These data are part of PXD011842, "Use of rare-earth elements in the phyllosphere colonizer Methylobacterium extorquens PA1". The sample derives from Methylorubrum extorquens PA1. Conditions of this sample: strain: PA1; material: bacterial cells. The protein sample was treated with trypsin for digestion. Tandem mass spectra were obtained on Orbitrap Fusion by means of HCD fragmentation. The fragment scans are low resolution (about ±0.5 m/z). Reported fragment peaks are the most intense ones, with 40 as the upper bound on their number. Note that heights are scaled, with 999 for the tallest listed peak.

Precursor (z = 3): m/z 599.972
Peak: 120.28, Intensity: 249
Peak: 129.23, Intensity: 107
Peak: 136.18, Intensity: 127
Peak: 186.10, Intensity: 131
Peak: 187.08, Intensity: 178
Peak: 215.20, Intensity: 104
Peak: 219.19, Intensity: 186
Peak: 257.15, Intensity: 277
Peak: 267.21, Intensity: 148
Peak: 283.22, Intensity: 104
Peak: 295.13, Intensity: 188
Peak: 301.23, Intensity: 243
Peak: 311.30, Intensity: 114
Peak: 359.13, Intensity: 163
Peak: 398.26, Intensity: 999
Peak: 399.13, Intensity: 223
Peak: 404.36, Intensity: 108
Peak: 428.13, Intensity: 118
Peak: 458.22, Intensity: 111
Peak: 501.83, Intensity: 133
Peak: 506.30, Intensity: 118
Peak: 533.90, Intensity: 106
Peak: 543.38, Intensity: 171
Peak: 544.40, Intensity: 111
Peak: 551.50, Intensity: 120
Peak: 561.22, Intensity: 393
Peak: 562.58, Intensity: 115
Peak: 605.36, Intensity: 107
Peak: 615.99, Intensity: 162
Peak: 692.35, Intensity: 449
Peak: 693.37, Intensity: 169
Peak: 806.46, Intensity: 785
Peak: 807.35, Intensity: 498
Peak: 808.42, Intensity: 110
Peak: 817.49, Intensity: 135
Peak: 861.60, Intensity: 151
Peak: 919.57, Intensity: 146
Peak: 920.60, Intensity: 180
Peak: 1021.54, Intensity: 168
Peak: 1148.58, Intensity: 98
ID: AGQFFVGATLNMYPGPK, confident
Modifications: none
Chemical formula: C84H124N20O22S
Monoisotopic mass: 1796.8920 Da
Cleavages seen: 8 of 16
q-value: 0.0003
Measured neutral mass: 1796.894 Da
Fragment ions:
* 301.23 = y3 +GPK
* 398.26 = y4 +P
* 561.22 = y5 +Y
* 692.35 = y6 +M
* 806.46 = y7 +N
* 919.57 = y8 +L
* 1148.58 = y11 +GAT
* 257.15 = b3 +AGQ
* 283.22 = y3-H2O
* 543.38 = y5-H2O
* 501.83 = y9-H2O++
* 817.49 = b16-H2O++
* 136.18 = imm. Y
* 399.13 = y4 M+1
* 693.37 = y6 M+1
* 807.35 = y7 M+1